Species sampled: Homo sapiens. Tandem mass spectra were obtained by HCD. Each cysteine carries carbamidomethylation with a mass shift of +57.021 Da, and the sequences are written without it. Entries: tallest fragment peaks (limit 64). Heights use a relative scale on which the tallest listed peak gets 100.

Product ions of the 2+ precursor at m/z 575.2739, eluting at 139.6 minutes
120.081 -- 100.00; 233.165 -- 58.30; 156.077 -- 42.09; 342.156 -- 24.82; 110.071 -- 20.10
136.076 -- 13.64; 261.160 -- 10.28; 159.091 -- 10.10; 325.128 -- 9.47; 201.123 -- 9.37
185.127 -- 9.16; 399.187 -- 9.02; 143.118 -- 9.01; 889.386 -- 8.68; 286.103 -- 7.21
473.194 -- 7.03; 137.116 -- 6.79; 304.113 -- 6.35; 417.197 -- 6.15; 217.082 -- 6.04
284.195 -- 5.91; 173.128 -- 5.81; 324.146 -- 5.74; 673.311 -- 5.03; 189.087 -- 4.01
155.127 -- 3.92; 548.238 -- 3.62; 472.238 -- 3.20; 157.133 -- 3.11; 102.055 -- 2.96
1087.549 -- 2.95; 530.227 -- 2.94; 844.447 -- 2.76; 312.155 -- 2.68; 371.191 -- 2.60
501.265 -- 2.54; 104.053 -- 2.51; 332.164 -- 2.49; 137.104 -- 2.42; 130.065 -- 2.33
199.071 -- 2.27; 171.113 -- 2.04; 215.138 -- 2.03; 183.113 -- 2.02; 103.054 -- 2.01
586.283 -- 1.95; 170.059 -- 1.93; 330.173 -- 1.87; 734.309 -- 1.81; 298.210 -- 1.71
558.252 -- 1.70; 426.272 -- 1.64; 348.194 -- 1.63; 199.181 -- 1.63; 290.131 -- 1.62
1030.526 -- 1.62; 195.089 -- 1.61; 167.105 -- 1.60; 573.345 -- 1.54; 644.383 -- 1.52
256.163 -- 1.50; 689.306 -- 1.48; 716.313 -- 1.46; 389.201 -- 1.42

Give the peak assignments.
immonium E at 102.055 | immonium M at 104.053 | immonium H at 110.071 | immonium F at 120.081 | y1 at 156.077 | immonium W at 159.091 | internal LS-CO at 173.128 | internal LS-H2O at 183.113 | internal SE-CO at 189.087 | internal SE-H2O at 199.071 | internal LS at 201.123 | internal SE at 217.082 | a2 at 233.165 | b2 at 261.160 | internal SES-H2O at 286.103 | internal SES at 304.113 | y2-H2O at 324.146 | internal SLM at 332.164 | y2 at 342.156 | b3 at 348.194 | internal LSES at 417.197 | y3 at 473.194 | y4 at 586.283 | y5 at 673.311 | y7 at 889.386

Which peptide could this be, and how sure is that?
FLSESLMWH (confidence 0.99)